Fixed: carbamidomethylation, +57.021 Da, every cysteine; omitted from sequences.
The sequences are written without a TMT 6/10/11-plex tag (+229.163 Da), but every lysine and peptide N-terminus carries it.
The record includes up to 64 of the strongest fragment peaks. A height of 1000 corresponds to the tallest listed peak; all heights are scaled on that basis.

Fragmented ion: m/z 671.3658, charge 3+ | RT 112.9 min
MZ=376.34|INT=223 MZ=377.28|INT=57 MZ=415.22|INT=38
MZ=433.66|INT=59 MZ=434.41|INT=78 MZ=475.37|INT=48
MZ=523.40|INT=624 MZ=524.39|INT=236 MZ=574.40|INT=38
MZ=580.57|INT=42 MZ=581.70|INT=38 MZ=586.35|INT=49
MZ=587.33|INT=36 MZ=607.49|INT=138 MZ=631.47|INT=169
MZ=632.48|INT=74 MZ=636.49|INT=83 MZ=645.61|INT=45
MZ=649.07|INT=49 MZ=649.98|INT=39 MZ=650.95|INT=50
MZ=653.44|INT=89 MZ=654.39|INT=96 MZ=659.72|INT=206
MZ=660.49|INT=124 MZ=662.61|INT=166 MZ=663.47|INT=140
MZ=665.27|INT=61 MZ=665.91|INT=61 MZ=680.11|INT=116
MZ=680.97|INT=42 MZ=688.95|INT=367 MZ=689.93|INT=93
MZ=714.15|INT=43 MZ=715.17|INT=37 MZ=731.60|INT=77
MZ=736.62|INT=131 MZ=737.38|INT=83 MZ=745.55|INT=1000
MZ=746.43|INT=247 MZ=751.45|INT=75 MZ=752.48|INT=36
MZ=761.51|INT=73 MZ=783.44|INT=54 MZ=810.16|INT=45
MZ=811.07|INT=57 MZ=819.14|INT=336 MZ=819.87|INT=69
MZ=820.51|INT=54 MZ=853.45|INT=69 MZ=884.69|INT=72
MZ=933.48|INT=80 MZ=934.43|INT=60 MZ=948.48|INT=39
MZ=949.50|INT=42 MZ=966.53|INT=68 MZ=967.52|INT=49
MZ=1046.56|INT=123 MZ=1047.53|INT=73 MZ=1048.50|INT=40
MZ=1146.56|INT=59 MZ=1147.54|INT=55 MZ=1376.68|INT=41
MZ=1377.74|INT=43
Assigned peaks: {"y1 +K": 376.34, "y2 +F": 523.40, "y3 +I": 636.49, "y4 +D": 751.45, "y6 +NT": 966.53, "b6": 933.48, "b7 +I": 1046.56, "b9++ +NT": 631.47, "b10 +D": 1376.68, "b10++": 688.95, "b11++ +I": 745.55, "b12++ +F": 819.14, "y6-NH3": 949.50, "b10-H2O++": 680.11, "b11-H2O++": 736.62, "y1 isotope": 377.28, "y2 isotope": 524.39, "y4 isotope": 752.48, "b6 isotope": 934.43, "y6 isotope": 967.52, "b7 isotope": 1047.53, "b10 isotope": 1377.74}
Proposed sequence: SLEEMNINTDIFK
Match probability: 99%
PTMs: only the fixed ones | Theoretical neutral mass: 2011.0702 Da | Precursor mass error: +2.7 ppm | Explained intensity: 57% | Protein: Isoform 4 of Inhibitor of nuclear factor kappa-B kinase-interacting protein (IKBIP, Q70UQ0-4) | Residues: 162-174 | Measured neutral mass: 2011.076 Da

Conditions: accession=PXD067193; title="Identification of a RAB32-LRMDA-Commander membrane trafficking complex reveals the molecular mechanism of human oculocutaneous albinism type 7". The origin of the sample is Homo sapiens. Recorded for this sample: material: GFP-trap pulldown from cultured cells; treatment: GFP-trap pull-down; method: TMT 10plex, high-pH fractionated, SPS-MS3, Proteome Discoverer result file. For digestion, trypsin was used. The fragments were produced by CID. Fragment masses are of low resolution, good to about 0.5 m/z.